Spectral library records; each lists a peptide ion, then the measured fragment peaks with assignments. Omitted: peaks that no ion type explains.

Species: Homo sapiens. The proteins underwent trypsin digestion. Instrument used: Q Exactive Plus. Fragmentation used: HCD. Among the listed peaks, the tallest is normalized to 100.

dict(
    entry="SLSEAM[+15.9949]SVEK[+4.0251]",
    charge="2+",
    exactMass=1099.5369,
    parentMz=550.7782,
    mz=np.array([151.138, 173.129, 201.124, 466.281, 541.769, 613.317, 620.355, 684.350, 813.401, 836.431, 900.430]),
    intensity=np.array([5, 100, 25, 5, 6, 8, 6, 14, 7, 24, 36]),
    label=["y1", "a2", "b2", "y4", "p-H2O 2+", "y5", "y6-CH4SO", "y6", "y7", "y8-CH4SO", "y8"]
)
Confidence: 0.99

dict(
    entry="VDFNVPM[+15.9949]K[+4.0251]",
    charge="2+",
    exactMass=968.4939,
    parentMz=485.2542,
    mz=np.array([104.053, 120.081, 133.128, 134.112, 151.138, 187.109, 215.103, 331.229, 362.172, 377.147, 395.227, 494.294, 608.336, 691.412, 755.401, 870.427]),
    intensity=np.array([5, 100, 10, 6, 16, 30, 25, 28, 6, 8, 86, 11, 10, 12, 15, 19]),
    label=["imm. M", "imm. F", "y1-H2O", "y1-NH3", "y1", "a2", "b2", "y3-CH4SO", "b3", "int. DFN", "y3", "y4", "y5", "y6-CH4SO", "y6", "y7"]
)
Confidence: 0.99

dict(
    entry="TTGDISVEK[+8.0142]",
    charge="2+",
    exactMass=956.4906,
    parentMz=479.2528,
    mz=np.array([102.055, 131.082, 137.117, 141.066, 155.127, 159.076, 159.113, 173.130, 175.108, 185.092, 187.108, 201.123, 203.103, 242.114, 266.159, 274.103, 284.170, 286.141, 316.150, 373.171, 375.154, 383.237, 428.730, 470.271, 583.357, 698.383, 737.398, 755.404, 838.437, 856.453]),
    intensity=np.array([6, 5, 12, 6, 17, 16, 3, 4, 88, 13, 5, 6, 40, 4, 18, 9, 20, 4, 5, 10, 3, 12, 3, 31, 25, 16, 4, 100, 4, 23]),
    label=["imm. E", "int. TG-CO", "y1-H2O", "int. TG-H2O", "y1", "int. TG", "int. SV-CO", "int. IS-CO", "a2", "b2-H2O", "int. SV", "int. IS", "b2", "b3-H2O", "y2-H2O", "int. TGD", "y2", "int. GDI", "int. DIS", "int. GDIS", "b4", "y3", "y8 2+", "y4", "y5", "y6", "y7-H2O", "y7", "y8-H2O", "y8"]
)
Confidence: 0.99

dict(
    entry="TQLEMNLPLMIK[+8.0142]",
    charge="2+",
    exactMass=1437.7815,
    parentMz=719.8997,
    mz=np.array([155.127, 183.150, 202.118, 211.144, 212.105, 213.088, 214.155, 215.139, 230.114, 242.151, 243.134, 246.092, 268.212, 324.229, 326.173, 342.184, 343.198, 375.136, 399.252, 455.272, 472.242, 488.218, 512.333, 609.389, 660.366, 722.474, 836.518, 967.560, 1096.597, 1209.685]),
    intensity=np.array([13, 5, 7, 10, 7, 4, 3, 12, 100, 3, 15, 3, 8, 3, 3, 14, 16, 5, 9, 7, 5, 5, 3, 47, 3, 8, 13, 21, 23, 35]),
    label=["y1", "int. LP-CO", "a2", "int. LP", "b2-H2O", "b2-NH3", "int. QL-CO", "int. LE-CO", "b2", "int. QL", "int. LE", "int. MN", "y2", "int. LPL", "b3-NH3", "int. PLM", "b3", "int. EMN", "y3", "int. LPLM", "b4", "int. LEMN", "y4", "y5", "y11-H2O 2+", "y6", "y7", "y8", "y9", "y10"]
)
Confidence: 0.99

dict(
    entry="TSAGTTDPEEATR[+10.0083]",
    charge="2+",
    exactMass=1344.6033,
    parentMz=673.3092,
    mz=np.array([159.077, 161.092, 171.076, 185.092, 185.128, 189.087, 203.103, 212.103, 230.114, 242.113, 286.179, 299.135, 317.146, 356.678, 357.213, 400.184, 486.255, 534.748, 712.350, 827.375, 928.430, 1029.471, 1086.492, 1140.510, 1157.536]),
    intensity=np.array([6, 18, 24, 5, 5, 14, 3, 2, 3, 20, 2, 5, 5, 5, 7, 4, 7, 6, 100, 18, 21, 10, 26, 2, 16]),
    label=["int. SA", "a2", "b2-H2O", "int. TT-H2O", "y1", "b2", "int. TT", "int. AGT-H2O", "int. AGT", "b3-H2O", "y2", "b4-H2O", "b4", "y6 2+", "y3", "b5-H2O", "y4", "y10-H2O 2+", "y6", "y7", "y8", "y9", "y10", "y11-NH3", "y11"]
)
Confidence: 0.99

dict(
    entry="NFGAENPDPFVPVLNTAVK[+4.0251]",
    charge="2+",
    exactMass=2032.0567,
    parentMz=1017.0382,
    mz=np.array([151.138, 197.128, 212.103, 213.088, 234.124, 244.094, 245.129, 262.119, 276.134, 302.115, 310.214, 315.130, 319.141, 327.131, 344.197, 360.155, 372.153, 373.152, 390.178, 405.178, 422.294, 424.258, 457.208, 502.194, 519.221, 536.335, 596.342, 616.237, 633.271, 649.417, 827.525, 845.541, 944.604, 1091.683, 1188.739, 1303.746, 1400.817, 1514.835]),
    intensity=np.array([4, 4, 6, 6, 22, 11, 8, 37, 5, 6, 5, 4, 30, 6, 10, 4, 12, 6, 17, 4, 5, 5, 5, 6, 15, 10, 6, 11, 7, 14, 4, 100, 12, 4, 62, 7, 46, 7]),
    label=["y1", "int. VP", "int. NP", "int. PD", "a2", "int. EN", "int. PF", "b2", "int. FGA", "b3-NH3", "int. PVL", "int. AEN", "b3", "int. NPD", "int. PFV", "int. DPF", "int. GAEN", "b4-NH3", "b4", "int. FGAE", "y4", "int. PVLN", "int. PDPF", "b5-NH3", "b5", "y5", "int. PVLNTA", "b6-NH3", "b6", "y6", "y8-H2O", "y8", "y9", "y10", "y11", "y12", "y13", "y14"]
)
Confidence: 0.99